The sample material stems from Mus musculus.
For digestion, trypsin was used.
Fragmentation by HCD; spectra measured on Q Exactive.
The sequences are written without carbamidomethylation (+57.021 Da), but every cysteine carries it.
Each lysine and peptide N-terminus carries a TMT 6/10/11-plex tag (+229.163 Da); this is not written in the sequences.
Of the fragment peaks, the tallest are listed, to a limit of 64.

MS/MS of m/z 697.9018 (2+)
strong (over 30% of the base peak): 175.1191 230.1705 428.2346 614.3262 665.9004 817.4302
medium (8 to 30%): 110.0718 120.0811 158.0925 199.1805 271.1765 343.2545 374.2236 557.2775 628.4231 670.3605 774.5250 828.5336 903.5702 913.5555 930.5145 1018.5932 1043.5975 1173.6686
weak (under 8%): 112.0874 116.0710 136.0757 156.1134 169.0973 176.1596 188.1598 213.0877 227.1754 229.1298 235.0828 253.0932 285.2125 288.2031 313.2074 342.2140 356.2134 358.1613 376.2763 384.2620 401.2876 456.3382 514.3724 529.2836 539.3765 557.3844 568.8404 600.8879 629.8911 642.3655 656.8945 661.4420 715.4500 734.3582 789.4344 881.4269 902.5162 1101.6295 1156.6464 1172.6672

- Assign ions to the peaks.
  175.12 → y1
288.20 → y2
401.29 → y3
514.37 → y4
661.44 → y5
774.53 → y6
903.57 → y7
1018.59 → y8
734.36 → b4
881.43 → b5
158.09 → y1-NH3
271.18 → y2-NH3
384.26 → y3-NH3
428.23 → b2-CH4SO
557.28 → b3-CH4SO
670.36 → b4-CH4SO
817.43 → b5-CH4SO
930.51 → b6-CH4SO
1043.60 → b7-CH4SO
665.90 → prec-CH4SO²⁺
358.16 → internal DEL
112.09 → Imm-R-NH3
120.08 → Imm-F
230.17 → cleaved tag

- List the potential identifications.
  M(ox)DELFILIR 99%
Further peaks fit a co-eluting peptide: LITAIGDVVNHDPAVGDR, 3+, precursor 697.72. Ions: b2 456.34, b3 557.38, y6 614.33, b4 628.42, b7 913.56